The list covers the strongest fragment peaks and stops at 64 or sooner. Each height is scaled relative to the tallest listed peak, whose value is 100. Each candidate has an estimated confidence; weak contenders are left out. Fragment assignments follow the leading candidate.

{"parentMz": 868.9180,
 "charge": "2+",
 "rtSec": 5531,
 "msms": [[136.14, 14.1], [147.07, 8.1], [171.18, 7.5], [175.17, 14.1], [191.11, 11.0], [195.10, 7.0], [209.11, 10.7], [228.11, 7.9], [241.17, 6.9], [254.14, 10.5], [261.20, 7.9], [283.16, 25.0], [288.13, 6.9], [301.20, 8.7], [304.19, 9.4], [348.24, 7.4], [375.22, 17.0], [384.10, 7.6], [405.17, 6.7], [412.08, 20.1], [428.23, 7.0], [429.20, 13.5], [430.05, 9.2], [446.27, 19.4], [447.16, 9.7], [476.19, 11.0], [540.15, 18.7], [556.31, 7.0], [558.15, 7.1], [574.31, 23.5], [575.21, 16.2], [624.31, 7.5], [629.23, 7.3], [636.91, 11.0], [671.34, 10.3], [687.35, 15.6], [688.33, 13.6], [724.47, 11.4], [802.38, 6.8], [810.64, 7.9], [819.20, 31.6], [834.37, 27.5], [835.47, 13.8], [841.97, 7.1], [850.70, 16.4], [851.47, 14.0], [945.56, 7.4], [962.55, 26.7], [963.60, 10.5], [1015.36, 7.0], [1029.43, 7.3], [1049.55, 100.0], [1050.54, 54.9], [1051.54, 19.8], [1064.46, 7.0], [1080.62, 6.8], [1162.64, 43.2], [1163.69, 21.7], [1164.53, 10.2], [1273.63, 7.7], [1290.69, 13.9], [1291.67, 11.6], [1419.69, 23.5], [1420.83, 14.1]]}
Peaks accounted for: 1049.55 (y9), 1162.64 (y10), 834.37 (y7), 962.55 (y8), 574.31 (y5), 1419.69 (y12), 1163.69 (y10 isotope), 446.27 (y4), 375.22 (y3), 575.21 (b4), 687.35 (y6), 1420.83 (y12 isotope), 175.17 (y1), 1290.69 (y11), 835.47 (y7 isotope), 688.33 (b5), 429.20 (b3-H2O or y4-NH3), 1291.67 (b10), 636.91 (y11-H2O 2+), 963.60 (y8 isotope), 671.34 (b5-NH3), 447.16 (b3), 304.19 (y2), 301.20 (b2-NH3), 171.18 (b1), 945.56 (y8-NH3), 558.15 (b4-NH3), 428.23 (y4-H2O), 556.31 (y5-H2O)
Candidate: [+42.0106]-QM[+15.9949]EQISQFLQAAER
Confidence: 80%
Not ruled out: another sequence or form (confidence 20%)

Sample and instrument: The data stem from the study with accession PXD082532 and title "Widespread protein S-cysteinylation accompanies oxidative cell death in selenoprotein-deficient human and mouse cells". The study covers Homo sapiens and Mus musculus. Sample details: extract: in-gel tryptic digest. Digested with trypsin. Instrument and fragmentation method: Orbitrap Fusion Lumos, HCD. Fragment m/z values are accurate only to about 0.5.